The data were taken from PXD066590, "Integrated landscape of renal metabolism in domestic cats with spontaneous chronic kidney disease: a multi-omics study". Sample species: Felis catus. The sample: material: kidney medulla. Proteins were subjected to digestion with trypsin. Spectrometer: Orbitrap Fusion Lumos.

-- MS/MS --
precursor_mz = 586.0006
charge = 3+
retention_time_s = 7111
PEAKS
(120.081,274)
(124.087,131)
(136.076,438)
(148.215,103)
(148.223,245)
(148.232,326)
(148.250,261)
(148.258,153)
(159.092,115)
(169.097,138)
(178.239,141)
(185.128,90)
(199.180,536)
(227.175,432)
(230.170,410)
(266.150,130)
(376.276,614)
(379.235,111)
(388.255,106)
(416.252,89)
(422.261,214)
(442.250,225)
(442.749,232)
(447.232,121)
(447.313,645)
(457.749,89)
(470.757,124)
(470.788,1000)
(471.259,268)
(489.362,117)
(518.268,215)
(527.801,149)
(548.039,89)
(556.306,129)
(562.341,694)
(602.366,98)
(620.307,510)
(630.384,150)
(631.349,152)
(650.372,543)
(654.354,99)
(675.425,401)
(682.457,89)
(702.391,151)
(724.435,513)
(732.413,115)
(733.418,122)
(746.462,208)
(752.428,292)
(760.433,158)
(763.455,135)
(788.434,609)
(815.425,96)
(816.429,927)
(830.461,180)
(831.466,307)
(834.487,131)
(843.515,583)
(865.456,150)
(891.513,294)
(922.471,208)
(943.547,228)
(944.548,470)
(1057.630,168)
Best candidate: [TMT6plex]-WM[Oxidation]GPVPPAIN[Deamidated]AK[TMT6plex]
ID confidence: almost certain, 99%
Could also be: none
Chemical formula: C76[13C]8H132N16[15N]2O20S | Calculated monoisotopic mass: 1754.9795 Da | Bonds covered: 9 of 11 | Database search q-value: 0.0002 | Protein match: Glutathione S-transferase kappa (GSTK1, A0ABI7Y9Q5) | Position in protein: 202-213 | Species: Felis catus | Residues whose order the peaks leave open: M2-G3, P4-V5
Peak labels:
376.276 → y1
447.313 → y2
562.341 → y3
675.425 → y4
746.462 → y5
843.515 → y6
422.261 → y6^2+
470.788 → y7^2+
416.252 → b1
620.307 → b3
816.429 → b5
556.306 → b3-64
752.428 → b5-64
388.255 → a1
788.434 → a5
266.150 → internal PPA
379.235 → internal PPAI
159.092 → immonium W
230.170 → tag ion